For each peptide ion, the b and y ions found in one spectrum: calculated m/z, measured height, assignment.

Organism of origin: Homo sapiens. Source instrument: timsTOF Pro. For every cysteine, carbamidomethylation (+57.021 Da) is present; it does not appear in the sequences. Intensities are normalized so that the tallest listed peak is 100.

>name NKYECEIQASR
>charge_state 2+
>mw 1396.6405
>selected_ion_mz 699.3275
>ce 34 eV
m/z 243.145 (I 100) [b2]
m/z 406.208 (I 53) [b3]
m/z 461.247 (I 71) [y4]
m/z 535.251 (I 47) [b4]
m/z 574.331 (I 56) [y5]
m/z 695.282 (I 13) [b5]
m/z 703.373 (I 51) [y6]
m/z 824.324 (I 38) [b6]
m/z 863.404 (I 78) [y7]
m/z 992.447 (I 56) [y8]
m/z 1065.467 (I 68) [b8]
m/z 1155.510 (I 100) [y9]

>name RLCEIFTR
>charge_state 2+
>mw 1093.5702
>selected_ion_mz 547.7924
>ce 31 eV
m/z 270.192 (I 38) [b2]
m/z 423.235 (I 48) [y3]
m/z 430.223 (I 26) [b3]
m/z 536.319 (I 100) [y4]
m/z 559.266 (I 92) [b4]
m/z 665.362 (I 29) [y5]
m/z 672.350 (I 40) [b5]
m/z 819.418 (I 46) [b6]
m/z 825.392 (I 51) [y6]
m/z 920.466 (I 48) [b7]
m/z 938.476 (I 35) [y7]

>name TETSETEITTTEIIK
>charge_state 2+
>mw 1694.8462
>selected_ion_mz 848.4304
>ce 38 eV
m/z 231.098 (I 53) [b2]
m/z 260.197 (I 42) [y2]
m/z 332.145 (I 55) [b3]
m/z 373.281 (I 24) [y3]
m/z 419.177 (I 57) [b4]
m/z 502.324 (I 54) [y4]
m/z 548.220 (I 63) [b5]
m/z 603.371 (I 28) [y5]
m/z 649.268 (I 25) [b6]
m/z 704.419 (I 30) [y6]
m/z 778.310 (I 28) [b7]
m/z 805.467 (I 100) [y7]
m/z 891.394 (I 25) [b8]
m/z 918.551 (I 32) [y8]
m/z 1047.593 (I 28) [y9]
m/z 1093.490 (I 9) [b10]
m/z 1148.641 (I 27) [y10]
m/z 1277.683 (I 24) [y11]
m/z 1364.716 (I 8) [y12]
m/z 1465.763 (I 4) [y13]
m/z 1594.806 (I 36) [y14]